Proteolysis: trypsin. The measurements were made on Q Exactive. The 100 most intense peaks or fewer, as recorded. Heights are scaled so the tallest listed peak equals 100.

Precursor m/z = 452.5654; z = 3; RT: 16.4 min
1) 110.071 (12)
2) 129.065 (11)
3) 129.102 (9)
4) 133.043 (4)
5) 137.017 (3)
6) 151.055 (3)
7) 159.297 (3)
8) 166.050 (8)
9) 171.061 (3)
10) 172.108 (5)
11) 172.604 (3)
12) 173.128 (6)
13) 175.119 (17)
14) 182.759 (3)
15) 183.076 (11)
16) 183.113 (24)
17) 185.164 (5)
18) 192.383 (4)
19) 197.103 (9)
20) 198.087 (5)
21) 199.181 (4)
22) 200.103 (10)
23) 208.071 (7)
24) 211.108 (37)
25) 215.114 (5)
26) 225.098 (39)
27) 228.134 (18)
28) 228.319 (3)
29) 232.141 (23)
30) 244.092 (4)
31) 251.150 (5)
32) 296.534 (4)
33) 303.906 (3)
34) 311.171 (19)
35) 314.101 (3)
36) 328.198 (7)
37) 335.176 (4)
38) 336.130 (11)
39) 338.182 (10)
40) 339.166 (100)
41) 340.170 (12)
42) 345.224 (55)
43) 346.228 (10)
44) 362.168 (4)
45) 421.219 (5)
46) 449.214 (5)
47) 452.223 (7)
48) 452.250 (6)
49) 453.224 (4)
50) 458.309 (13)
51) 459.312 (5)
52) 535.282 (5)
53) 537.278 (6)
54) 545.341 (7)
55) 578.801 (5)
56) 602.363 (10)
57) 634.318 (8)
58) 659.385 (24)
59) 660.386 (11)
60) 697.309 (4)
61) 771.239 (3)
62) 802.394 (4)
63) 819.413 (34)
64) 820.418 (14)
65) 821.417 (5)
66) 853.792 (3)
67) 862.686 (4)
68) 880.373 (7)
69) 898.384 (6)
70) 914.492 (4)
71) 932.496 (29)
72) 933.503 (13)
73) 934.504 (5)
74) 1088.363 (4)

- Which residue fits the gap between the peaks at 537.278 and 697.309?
  gap=160.031; residue=cysteine (C) with carbamidomethylation; residue mass=160.031

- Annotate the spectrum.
  175.12 y1 | 232.14 y2 | 345.22 y3 | 458.31 y4 | 545.34 y5 | 602.36 y6 | 659.39 y7 | 819.41 y8 | 932.50 y9 | 535.28 y10++ | 578.80 y11++ | 200.10 b2 | 537.28 b5 | 697.31 b6 | 898.38 b9 | 215.11 y2-NH3 | 328.20 y3-NH3 | 802.39 y8-NH3 | 914.49 y9-H2O | 634.32 y12-NH3++ | 183.08 b2-NH3 | 880.37 b9-H2O | 172.11 a2 | 197.10 int. SH-CO | 225.10 int. SH | 251.15 int. HL | 338.18 int. SHL | 110.07 H immonium | 133.04 C(cam) immonium | 346.23 y3 isotope | 459.31 y4 isotope | 660.39 y7 isotope | 820.42 y8 isotope | 821.42 y8 2nd isotope | 933.50 y9 isotope | 934.50 y9 2nd isotope

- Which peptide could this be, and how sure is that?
  AQSHLC[+57.0215]GGSIIGR
Probability correct: 0.99

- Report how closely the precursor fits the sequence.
  Calculation gives m/z 452.5665, hence an error of -2.4 ppm.

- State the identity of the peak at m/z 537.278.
  Ion b5 is the peak at m/z 537.278: the first 5 residues (AQSHL), charge 1+.